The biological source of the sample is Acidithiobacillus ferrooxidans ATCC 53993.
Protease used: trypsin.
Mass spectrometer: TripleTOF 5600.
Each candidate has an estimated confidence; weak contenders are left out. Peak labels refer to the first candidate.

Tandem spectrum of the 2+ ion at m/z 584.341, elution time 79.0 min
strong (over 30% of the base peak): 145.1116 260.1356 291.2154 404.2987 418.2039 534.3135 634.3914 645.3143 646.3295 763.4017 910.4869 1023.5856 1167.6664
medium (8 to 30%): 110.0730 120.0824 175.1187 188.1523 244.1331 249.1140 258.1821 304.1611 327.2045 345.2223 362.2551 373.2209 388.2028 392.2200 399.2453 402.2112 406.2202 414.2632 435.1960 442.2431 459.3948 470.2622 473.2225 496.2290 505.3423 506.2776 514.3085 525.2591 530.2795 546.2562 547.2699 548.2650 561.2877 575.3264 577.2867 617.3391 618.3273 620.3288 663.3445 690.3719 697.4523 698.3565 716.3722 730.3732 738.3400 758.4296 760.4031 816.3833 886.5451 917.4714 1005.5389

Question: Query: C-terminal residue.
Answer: Lysine, i.e. K.

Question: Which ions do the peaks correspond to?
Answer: {"291.2154": "y1", "910.4869": "y6", "634.3914": "y4", "534.3135": "b3", "404.2987": "y2", "120.0824": "imm F", "505.3423": "y3", "663.3445": "b4", "373.2209": "y5-18^2"}

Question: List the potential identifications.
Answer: [iTRAQ4plex]-LFEETLK[iTRAQ4plex] (prob. 99%)

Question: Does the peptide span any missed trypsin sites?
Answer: Zero missed sites.

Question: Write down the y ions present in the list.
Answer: y1, y2, y3, y4 and y6.

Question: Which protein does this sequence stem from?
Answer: Poly(A) polymerase I (pcnB, A0A179BM51), residues 251 to 257.